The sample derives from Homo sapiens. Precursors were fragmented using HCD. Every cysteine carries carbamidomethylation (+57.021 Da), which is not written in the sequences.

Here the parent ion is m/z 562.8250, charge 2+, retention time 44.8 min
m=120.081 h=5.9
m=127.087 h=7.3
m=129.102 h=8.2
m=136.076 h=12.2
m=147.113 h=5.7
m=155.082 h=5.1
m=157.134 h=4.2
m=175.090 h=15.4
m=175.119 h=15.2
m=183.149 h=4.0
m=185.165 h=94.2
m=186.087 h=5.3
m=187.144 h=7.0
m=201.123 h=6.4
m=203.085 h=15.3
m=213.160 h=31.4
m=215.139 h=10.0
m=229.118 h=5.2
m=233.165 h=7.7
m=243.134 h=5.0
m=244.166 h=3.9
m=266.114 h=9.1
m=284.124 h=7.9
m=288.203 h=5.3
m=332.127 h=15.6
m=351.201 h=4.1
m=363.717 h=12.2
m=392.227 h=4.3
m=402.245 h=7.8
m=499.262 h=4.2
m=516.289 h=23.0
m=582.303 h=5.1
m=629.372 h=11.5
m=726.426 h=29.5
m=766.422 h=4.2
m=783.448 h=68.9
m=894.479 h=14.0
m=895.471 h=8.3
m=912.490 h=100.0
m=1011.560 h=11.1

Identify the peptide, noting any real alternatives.
LVEGPLNNLR (almost certain, 99%)

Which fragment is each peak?
ion	m/z
int GP-CO	127.087
int GP	155.082
y1	175.119
a2	185.165
int VE-CO	201.123
b2	213.160
int VE	229.118
int EGP-H2O	266.114
int EGP	284.124
y2	288.203
y6 2+	363.717
y7 2+	392.227
y3	402.245
y4-NH3	499.262
y4	516.289
y5	629.372
y6	726.426
y7-NH3	766.422
y7	783.448
y8-H2O	894.479
y8-NH3	895.471
y8	912.490
y9	1011.560